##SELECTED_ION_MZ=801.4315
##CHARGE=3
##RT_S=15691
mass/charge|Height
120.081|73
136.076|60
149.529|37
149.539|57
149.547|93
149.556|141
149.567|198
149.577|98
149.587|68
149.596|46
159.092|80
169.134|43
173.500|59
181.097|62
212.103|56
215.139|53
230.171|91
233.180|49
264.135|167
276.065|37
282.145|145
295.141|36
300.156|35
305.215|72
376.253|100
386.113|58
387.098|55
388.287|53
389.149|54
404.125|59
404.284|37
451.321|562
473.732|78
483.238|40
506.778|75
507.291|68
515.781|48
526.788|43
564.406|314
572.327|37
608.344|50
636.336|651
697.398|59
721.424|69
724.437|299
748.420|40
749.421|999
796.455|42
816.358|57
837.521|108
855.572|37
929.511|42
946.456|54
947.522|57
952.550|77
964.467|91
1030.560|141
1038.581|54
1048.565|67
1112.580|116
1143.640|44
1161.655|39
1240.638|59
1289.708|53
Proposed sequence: [+304.2071]-AMEIPTTIQC[+57.0215]DLC[+57.0215]LK[+304.2071] isolated at M+1
Match confidence: 90%
Mods: a TMTpro tag on the N-terminus, carbamidomethylation on C10, carbamidomethylation on C13 and a TMTpro tag on K15
Monoisotopic mass: 2400.2712 Da
Share of listed intensity explained: 64%
Residues whose order the peaks leave open: P5-T6
Matched peaks: internal TI at 215.139, internal C[+57.0215]D at 276.065, internal PTT-H2O at 282.145, internal PTT at 300.156, whole tag at 305.215, b1 at 376.253, internal C[+57.0215]DL at 389.149, internal QC[+57.0215]D at 404.125, y1 at 451.321, b2 at 507.291, y2 at 564.406, a3 at 608.344, b3 at 636.336, a4 at 721.424, y3 at 724.437, b4 at 749.421, y4 at 837.521, b6-H2O at 929.511, b6 at 947.522, y5 at 952.550, b7-H2O at 1030.560, b7 at 1048.565, y6 at 1112.580, b8-H2O at 1143.640, b8 at 1161.655, y7 at 1240.638, b9 at 1289.708

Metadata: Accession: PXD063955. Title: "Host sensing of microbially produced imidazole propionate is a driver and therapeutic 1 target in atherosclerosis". The sample was sourced from Mus musculus. Enzyme: trypsin. Run on Orbitrap Fusion, fragmented with HCD.